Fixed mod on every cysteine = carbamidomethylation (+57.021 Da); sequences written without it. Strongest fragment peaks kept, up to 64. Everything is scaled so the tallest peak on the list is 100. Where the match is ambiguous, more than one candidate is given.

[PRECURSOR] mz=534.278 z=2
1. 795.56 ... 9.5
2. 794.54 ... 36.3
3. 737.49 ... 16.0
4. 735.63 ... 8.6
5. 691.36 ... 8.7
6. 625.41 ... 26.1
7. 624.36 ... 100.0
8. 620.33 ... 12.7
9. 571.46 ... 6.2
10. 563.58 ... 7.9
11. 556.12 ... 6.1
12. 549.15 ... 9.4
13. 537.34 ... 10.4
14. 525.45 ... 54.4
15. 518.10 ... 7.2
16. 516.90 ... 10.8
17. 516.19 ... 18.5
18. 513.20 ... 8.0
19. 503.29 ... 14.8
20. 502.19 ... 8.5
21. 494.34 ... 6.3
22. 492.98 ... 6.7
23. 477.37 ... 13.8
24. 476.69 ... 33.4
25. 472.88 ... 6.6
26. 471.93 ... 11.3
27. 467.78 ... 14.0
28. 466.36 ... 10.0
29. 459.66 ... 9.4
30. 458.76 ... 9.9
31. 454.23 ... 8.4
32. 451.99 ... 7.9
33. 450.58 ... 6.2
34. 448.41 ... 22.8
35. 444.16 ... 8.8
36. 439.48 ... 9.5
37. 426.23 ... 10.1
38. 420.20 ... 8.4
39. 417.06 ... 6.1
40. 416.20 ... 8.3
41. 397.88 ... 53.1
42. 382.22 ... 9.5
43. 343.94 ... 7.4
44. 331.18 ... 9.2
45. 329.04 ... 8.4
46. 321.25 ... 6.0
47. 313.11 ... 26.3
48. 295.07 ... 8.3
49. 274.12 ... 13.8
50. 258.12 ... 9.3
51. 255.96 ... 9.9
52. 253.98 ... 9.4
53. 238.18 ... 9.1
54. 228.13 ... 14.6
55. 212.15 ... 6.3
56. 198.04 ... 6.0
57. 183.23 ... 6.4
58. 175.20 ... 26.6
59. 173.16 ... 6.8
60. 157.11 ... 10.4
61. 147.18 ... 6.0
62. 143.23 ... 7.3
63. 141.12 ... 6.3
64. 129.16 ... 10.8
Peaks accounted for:
- y1-H2O, 157.11
- b2, 173.16
- y1, 175.20
- b3, 274.12
- b4, 331.18
- y7 2+, 397.88
- b5-H2O, 426.23
- y8 2+ or y3-H2O, 448.41
- y3, 466.36
- y9 2+, 476.69
- a6, 503.29
- b6-H2O, 513.20
- prec-H2O 2+, 525.45
- y4, 537.34
- y5, 624.36
- y5 13C, 625.41
- y6, 737.49
- y7, 794.54
- y7 13C, 795.56
Peptide matches:
#1 DGTGLSAYKR (very strong, 99%)
Mods: none
Monoisotopic mass: 1066.5407 Da
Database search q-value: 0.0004
Observed mass: 1066.541 Da
Order not fixed by the main ion series: Y8-K9

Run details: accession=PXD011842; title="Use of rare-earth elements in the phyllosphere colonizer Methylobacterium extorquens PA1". Sample organism: Methylorubrum extorquens PA1. Recorded for this sample: strain: PA1; material: bacterial cells; setting: in planta (Arabidopsis thaliana phyllosphere). The proteins had been digested by trypsin. Instrument and fragmentation method: Orbitrap Fusion, HCD. Fragment m/z values are accurate only to about 0.5.